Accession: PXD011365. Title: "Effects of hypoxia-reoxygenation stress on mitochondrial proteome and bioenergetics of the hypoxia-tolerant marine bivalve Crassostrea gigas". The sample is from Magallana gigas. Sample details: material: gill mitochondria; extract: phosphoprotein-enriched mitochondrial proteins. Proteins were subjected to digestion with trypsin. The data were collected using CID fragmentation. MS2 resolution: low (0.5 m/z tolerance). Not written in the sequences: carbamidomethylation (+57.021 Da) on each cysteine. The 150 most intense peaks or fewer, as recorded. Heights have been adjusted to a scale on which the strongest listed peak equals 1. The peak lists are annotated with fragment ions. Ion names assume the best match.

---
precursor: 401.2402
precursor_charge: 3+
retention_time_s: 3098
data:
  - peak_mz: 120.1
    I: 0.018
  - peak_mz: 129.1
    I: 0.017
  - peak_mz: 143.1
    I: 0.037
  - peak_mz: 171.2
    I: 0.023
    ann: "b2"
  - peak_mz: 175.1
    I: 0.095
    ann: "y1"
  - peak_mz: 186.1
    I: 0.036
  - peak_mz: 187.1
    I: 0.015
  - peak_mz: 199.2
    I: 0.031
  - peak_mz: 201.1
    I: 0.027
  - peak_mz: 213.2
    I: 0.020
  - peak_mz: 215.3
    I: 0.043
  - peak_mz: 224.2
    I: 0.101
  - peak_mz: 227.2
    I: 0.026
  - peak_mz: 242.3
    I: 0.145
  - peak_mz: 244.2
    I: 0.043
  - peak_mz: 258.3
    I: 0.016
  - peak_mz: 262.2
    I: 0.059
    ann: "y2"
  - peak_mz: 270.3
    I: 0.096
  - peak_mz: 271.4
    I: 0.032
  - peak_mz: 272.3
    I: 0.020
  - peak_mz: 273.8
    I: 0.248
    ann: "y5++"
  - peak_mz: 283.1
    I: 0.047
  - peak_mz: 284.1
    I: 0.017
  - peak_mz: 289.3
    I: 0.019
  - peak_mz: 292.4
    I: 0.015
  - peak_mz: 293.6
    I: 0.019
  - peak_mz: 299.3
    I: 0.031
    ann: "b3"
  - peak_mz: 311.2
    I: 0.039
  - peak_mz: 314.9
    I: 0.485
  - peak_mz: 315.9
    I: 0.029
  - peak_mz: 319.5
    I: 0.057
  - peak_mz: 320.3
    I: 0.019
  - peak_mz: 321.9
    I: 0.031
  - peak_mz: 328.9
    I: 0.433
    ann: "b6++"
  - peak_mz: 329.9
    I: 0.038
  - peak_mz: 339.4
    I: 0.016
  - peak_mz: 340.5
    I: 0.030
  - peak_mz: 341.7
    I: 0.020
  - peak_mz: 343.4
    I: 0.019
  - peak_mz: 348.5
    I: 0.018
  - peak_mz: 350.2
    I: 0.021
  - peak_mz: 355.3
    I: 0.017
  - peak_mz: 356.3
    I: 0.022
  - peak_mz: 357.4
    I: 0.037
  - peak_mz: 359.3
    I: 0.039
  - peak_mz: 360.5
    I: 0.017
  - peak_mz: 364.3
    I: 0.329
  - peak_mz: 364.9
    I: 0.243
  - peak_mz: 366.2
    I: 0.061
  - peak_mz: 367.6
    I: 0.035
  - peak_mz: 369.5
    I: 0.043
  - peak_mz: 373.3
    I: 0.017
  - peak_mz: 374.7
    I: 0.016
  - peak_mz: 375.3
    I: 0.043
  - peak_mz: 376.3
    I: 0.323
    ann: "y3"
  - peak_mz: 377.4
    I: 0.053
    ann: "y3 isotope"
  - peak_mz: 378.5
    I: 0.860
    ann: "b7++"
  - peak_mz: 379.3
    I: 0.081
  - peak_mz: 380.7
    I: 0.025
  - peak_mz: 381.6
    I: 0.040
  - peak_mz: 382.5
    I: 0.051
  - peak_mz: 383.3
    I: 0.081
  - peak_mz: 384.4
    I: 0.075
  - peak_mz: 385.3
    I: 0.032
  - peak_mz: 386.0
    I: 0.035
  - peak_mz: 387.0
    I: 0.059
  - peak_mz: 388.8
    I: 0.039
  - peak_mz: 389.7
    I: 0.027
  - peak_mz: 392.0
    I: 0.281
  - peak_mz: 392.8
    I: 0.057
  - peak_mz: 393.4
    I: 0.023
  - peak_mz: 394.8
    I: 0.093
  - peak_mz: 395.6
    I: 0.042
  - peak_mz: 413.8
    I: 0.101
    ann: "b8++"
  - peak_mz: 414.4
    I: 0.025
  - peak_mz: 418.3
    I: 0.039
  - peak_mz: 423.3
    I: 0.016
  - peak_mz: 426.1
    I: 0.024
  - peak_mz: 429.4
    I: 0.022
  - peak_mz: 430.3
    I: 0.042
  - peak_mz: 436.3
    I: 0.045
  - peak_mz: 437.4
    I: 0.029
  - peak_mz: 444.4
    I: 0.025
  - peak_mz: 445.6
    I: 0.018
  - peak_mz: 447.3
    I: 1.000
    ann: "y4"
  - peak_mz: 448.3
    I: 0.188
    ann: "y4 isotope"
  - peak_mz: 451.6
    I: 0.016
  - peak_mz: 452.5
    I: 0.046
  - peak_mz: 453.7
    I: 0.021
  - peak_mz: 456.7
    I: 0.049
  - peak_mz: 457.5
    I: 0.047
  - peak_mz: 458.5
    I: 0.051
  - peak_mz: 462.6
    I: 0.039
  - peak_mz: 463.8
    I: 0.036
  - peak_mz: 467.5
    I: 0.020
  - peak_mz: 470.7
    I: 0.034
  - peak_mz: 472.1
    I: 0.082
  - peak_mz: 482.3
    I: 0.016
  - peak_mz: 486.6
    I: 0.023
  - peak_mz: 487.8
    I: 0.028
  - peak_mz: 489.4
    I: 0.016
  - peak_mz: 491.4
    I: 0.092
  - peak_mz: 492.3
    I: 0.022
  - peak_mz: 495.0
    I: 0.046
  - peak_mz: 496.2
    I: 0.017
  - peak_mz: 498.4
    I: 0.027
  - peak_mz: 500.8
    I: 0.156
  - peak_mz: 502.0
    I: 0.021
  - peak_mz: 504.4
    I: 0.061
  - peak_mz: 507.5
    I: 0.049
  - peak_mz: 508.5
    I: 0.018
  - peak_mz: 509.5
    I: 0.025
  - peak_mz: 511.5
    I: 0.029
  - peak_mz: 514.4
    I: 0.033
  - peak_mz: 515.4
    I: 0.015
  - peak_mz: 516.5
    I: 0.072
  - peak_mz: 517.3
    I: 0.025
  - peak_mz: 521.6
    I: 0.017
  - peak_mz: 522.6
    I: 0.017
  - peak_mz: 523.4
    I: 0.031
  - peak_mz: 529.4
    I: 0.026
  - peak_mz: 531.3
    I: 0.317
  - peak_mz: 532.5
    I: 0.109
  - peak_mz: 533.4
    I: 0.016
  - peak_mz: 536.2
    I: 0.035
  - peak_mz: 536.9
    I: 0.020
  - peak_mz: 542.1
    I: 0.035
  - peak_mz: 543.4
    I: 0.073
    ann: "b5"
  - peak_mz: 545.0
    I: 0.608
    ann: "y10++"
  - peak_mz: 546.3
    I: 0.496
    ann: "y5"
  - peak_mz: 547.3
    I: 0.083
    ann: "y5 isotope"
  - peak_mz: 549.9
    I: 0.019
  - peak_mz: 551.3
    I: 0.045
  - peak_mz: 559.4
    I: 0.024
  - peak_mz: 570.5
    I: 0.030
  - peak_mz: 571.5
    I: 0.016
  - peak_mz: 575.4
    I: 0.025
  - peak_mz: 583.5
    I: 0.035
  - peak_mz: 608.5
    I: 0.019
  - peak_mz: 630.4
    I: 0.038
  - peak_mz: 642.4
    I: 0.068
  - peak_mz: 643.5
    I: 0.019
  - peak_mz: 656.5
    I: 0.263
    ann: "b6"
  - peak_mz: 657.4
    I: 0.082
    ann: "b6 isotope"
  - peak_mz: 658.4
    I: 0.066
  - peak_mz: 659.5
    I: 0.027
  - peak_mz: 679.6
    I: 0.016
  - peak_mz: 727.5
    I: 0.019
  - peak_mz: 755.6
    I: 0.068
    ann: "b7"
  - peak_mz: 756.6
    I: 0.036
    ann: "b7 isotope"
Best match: IGKFPLVANSR (prob. 0.99)
PTMs: none | Monoisotopic mass: 1200.6979 Da | Explained intensity: 45% | Bonds covered: 9 of 10 | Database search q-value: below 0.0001 | Order not fixed by the main ion series: F4-P5